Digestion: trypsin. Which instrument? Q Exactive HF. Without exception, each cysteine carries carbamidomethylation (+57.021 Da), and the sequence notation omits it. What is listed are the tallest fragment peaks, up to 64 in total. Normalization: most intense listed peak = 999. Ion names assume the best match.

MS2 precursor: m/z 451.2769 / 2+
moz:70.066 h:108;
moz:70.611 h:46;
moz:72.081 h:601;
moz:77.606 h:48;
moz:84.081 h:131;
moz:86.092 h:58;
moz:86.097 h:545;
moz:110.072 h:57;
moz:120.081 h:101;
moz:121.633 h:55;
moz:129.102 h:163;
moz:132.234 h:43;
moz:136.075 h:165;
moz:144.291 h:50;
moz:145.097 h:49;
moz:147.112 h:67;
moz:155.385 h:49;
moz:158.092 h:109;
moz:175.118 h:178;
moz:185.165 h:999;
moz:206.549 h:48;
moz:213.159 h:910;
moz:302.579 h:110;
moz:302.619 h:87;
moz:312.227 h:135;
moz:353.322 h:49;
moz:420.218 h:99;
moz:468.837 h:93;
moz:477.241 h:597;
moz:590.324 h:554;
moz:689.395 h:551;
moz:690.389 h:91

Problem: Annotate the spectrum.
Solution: 175.118 (y1+); 420.218 (y4+); 477.241 (y5+); 590.324 (y6+); 689.395 (y7+); 213.159 (b2+); 312.227 (b3+); 158.092 (y1-NH3+); 185.165 (a2+); 72.081 (imm V); 86.097 (imm L/I)

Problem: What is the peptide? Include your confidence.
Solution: VLVLGSTGR
How sure: near certain